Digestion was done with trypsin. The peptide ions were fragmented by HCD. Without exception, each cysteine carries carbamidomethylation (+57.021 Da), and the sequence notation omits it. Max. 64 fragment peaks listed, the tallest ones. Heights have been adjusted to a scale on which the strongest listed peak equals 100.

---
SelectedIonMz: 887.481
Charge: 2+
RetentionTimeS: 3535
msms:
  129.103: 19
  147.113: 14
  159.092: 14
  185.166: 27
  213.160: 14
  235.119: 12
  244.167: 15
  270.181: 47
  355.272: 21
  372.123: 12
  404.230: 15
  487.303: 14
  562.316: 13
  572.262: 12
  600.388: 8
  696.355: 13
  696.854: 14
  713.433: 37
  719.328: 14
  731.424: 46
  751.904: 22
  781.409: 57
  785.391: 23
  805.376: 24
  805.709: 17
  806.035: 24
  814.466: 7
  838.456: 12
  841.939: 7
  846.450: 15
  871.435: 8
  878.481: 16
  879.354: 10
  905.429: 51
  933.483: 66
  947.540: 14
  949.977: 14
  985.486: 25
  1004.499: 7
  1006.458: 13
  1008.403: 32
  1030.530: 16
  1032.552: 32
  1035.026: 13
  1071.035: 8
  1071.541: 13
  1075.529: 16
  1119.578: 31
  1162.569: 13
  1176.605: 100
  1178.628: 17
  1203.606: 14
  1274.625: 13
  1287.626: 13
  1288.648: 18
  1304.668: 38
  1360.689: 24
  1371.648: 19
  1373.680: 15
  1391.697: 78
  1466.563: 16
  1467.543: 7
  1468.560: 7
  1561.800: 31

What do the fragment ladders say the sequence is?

The precursor ion (m/z 887.481, charge 2+) has a neutral mass of 1772.947 Da.

Reading the y ions from the C-terminus, with water plus a proton (19.018) as the start:
y1 147.113: +128.095 = K
y2 244.167: +97.054 = P
y4 487.303: +243.136 = perhaps D + K, or R + S (order unknown)
y5 600.388: +113.085 = L/I
y6 731.424: +131.036 = M
y7 846.450: +115.026 = D
y8 933.483: +87.033 = S
y9 1032.552: +99.069 = V
y10 1119.578: +87.026 = S
y11 1176.605: +57.027 = G
y12 1304.668: +128.063 = Q
y13 1391.697: +87.029 = S
y15 1561.800: +170.103 = perhaps A + V, or G + L/I (order unknown)
From the last y ion to the whole peptide (MH+): 212.15 = perhaps L/I + V (order unknown)

b series, N-terminal residue first, counted from a proton (1.007):
b2 213.160: +212.153 = perhaps L/I + V (order unknown)
b3 270.181: +57.021 = G

Given the precursor mass, the b ion at 270.181 and the y ion at 1391.697 break bonds that are 113.08 apart: L/I

Result: (212.153 Da)GLSQGSVSDML(243.136 Da)PK, incomplete where a mass is shown. Each L may be isoleucine.

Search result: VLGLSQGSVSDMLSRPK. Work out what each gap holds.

VL weighs 212.152, for the gap of 212.153.
SR weighs 243.133, for the gap of 243.136.
Its calculated mass is 1772.945 Da, and the precursor gives 1772.947.

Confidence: 99%
Explained peaks:
129.10 → y1-H2O
147.11 → y1
185.17 → a2
213.16 → b2
244.17 → y2
270.18 → b3
487.30 → y4
600.39 → y5
696.36 → y13++
696.85 → y13++ M+1
731.42 → y6
781.41 → y15++
846.45 → y7
878.48 → p-H2O++
933.48 → y8
1032.55 → y9
1119.58 → y10
1176.61 → y11
1287.63 → y12-NH3
1304.67 → y12
1373.68 → y13-H2O
1391.70 → y13
1561.80 → y15